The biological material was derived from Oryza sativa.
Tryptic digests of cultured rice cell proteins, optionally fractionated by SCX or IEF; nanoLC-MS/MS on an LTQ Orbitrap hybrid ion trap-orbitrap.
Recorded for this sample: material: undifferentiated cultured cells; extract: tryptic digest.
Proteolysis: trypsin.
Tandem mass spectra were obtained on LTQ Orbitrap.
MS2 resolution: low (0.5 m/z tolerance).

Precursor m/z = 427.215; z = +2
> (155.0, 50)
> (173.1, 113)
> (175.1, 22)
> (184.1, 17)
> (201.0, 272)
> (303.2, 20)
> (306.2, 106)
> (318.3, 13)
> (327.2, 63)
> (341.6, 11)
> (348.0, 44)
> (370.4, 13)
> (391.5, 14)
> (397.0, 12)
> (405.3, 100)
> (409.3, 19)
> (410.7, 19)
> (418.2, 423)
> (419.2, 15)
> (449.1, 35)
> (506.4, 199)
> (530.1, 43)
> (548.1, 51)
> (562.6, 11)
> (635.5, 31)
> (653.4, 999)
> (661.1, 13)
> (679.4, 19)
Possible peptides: {"AEFTVMR": "near certain"}
Calculated mass: 852.4164 Da
Explained intensity: 91%
Backbone bonds with an ion: 5 of 6
Protein: Chain C, Structure Of The Plant Transcriptional Regulator Pbf-2 (Os02g0158400, B9F2V0)
Location: 179-185
Residues whose order the peaks leave open: A1-E2
Assigned peaks: 175.1 y1, 306.2 y2, 405.3 y3, 506.4 y4, 653.4 y5, 327.2 y5(2+), 201.0 b2, 348.0 b3, 449.1 b4, 548.1 b5, 635.5 y5-18, 530.1 b5-18, 173.1 a2, 418.2 prec-18(2+)